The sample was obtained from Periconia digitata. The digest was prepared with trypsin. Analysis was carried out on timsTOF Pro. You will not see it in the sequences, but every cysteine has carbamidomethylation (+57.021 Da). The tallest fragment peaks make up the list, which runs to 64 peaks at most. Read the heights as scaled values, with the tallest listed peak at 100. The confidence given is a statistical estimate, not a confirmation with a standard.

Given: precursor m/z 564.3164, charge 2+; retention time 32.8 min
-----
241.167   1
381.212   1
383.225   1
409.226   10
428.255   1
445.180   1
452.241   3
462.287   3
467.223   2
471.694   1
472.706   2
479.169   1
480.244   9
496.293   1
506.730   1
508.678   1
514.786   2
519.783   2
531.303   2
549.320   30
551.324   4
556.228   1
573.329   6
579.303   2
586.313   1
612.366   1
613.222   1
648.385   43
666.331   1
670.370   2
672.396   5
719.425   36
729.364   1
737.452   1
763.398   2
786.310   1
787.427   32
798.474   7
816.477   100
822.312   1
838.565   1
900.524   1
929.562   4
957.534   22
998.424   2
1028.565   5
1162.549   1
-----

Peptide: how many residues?
Residue count: 11.

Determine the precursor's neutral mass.
1126.618 Da; that is (m/z − 1.00728) times 2.

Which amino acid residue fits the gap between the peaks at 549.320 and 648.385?
Subtraction gives 99.065, which matches the residue mass of valine (V) (99.068).

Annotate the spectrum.
* 462.287 = y4
* 549.320 = y5 +S
* 648.385 = y6 +V
* 719.425 = y7 +A
* 816.477 = y8 +P
* 929.562 = y9 +L
* 480.244 = b5
* 579.303 = b6 +V
* 666.331 = b7 +S
* 531.303 = y5-H2O
* 798.474 = y8-H2O

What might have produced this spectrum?
[Gln->pyro-Glu]-QSLPAVSTLTK
How sure: 99%
Next best: nothing close

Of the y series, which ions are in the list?
y4, y5, y6, y7, y8 and y9.

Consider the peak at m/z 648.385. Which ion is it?
The ion observed at m/z 648.385 is y6. It represents the last 6 residues (VSTLTK), charge 1+.

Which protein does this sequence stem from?
Protein disulfide-isomerase (PDIGIT_LOCUS11602, A0A9W4UND8), residues 122 to 132.

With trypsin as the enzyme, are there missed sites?
Count: 0.